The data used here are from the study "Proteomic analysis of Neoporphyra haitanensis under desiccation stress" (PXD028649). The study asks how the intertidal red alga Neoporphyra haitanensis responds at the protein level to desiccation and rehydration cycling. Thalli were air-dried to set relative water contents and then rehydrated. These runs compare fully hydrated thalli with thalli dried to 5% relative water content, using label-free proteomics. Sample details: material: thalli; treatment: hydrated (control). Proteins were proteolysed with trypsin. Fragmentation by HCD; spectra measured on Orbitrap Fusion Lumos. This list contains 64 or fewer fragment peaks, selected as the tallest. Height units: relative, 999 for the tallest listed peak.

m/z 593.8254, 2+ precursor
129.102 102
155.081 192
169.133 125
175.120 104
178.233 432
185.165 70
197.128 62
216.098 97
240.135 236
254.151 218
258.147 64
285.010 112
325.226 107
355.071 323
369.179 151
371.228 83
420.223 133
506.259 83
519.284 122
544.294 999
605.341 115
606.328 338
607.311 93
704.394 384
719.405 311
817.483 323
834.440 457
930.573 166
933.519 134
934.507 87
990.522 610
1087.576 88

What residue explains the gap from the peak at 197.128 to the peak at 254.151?
Observed 57.023, residue mass 57.021, matched to glycine (G).

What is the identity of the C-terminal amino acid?
Arginine, symbol R.

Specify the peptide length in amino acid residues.
A total of 12 residues.

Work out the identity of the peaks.
y1 +R at 175.120, y4 +ASS at 420.223, y5 +V at 519.284, y6 +S at 606.328, y7 +L at 719.405, y8 +D at 834.440, y9 +V at 933.519, y10 +G at 990.522, y11 +P at 1087.576, y11²⁺ at 544.294, b2 +VP at 197.128, b3 +G at 254.151, a2 at 169.133, int(PG) at 155.081, int(SVA-H2O) at 240.135, int(SVA) at 258.147, int(PGVD) at 369.179, int(LSVA) at 371.228

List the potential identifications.
#1 VPGVDLSVASSR, secure, 99%